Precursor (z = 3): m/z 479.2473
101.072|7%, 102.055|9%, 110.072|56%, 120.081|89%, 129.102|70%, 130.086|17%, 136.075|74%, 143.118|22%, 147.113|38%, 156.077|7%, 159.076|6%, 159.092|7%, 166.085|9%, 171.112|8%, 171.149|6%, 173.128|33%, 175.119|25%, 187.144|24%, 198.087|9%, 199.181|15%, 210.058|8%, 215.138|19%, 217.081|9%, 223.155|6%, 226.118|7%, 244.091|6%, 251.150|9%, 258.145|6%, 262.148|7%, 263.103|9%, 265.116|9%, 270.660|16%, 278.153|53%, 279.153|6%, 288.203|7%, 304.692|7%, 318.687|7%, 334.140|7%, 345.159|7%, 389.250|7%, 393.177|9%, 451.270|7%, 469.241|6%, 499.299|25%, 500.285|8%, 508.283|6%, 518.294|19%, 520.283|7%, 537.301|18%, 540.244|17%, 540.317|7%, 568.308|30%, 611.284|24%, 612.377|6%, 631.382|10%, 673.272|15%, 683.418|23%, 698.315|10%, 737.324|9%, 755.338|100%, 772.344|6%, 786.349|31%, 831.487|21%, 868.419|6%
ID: PKENVLGSAFDMK - 0.99
Molecular formula: C63H102N16O20S
Precursor error: +1.6 ppm
Matched intensity: 44%
Cleavages seen: 9 of 12
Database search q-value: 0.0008
Neutral mass: 1434.720 Da
Specificity: one end was not made by the enzyme
Order not shown by the fragments: P1-N4
Annotated peaks:
101.072|7% none, 102.055|9% immonium E, 110.072|56% none, 120.081|89% immonium F, 129.102|70% y1-H2O, 130.086|17% y1-NH3, 136.075|74% none, 143.118|22% none, 147.113|38% y1, 156.077|7% none, 159.076|6% none, 159.092|7% none, 166.085|9% none, 171.112|8% none, 171.149|6% none, 173.128|33% none, 175.119|25% none, 187.144|24% none, 198.087|9% none, 199.181|15% none, 210.058|8% none, 215.138|19% none, 217.081|9% none, 223.155|6% none, 226.118|7% b4-H2O++, 244.091|6% none, 251.150|9% none, 258.145|6% int(LGS), 262.148|7% none, 263.103|9% none, 265.116|9% none, 270.660|16% none, 278.153|53% y2, 279.153|6% none, 288.203|7% none, 304.692|7% none, 318.687|7% none, 334.140|7% int(AFD), 345.159|7% none, 389.250|7% none, 393.177|9% y3, 451.270|7% none, 469.241|6% b4, 499.299|25% none, 500.285|8% none, 508.283|6% none, 518.294|19% none, 520.283|7% none, 537.301|18% none, 540.244|17% y4, 540.317|7% a5, 568.308|30% b5, 611.284|24% y5, 612.377|6% none, 631.382|10% none, 673.272|15% none, 683.418|23% none, 698.315|10% y6, 737.324|9% y7-H2O, 755.338|100% y7, 772.344|6% none, 786.349|31% none, 831.487|21% none, 868.419|6% y8

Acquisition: The sample was digested using trypsin. Spectrometer: Q Exactive Plus.